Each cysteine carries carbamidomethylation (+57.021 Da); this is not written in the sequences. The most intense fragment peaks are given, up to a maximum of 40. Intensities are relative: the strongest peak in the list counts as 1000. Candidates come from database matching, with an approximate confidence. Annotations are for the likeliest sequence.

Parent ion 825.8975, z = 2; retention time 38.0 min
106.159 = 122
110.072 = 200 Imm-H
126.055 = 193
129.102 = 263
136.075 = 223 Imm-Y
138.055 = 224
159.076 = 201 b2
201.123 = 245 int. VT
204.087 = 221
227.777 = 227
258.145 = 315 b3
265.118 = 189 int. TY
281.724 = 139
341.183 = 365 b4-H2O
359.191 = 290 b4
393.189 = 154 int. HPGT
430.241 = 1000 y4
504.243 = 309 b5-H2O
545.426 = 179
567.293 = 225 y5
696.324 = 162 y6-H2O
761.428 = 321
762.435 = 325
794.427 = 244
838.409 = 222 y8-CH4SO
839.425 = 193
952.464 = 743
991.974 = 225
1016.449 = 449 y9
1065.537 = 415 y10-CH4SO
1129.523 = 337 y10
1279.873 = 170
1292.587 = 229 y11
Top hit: SAVTYLNSTM[+15.9949]HPGTR (confidence 0.99)
Mass error: -1.6 ppm; Explained intensity: 59%; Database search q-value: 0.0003; From protein: PHD finger protein 21A (PHF21A, Q96BD5)

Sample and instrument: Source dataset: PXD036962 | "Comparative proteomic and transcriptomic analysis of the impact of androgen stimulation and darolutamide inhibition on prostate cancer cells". Species of origin: Homo sapiens. The sample: strain: VCaP; material: prostate cancer cell line. Proteins were proteolysed with trypsin. Acquisition details: instrument Q Exactive Plus, fragmentation HCD.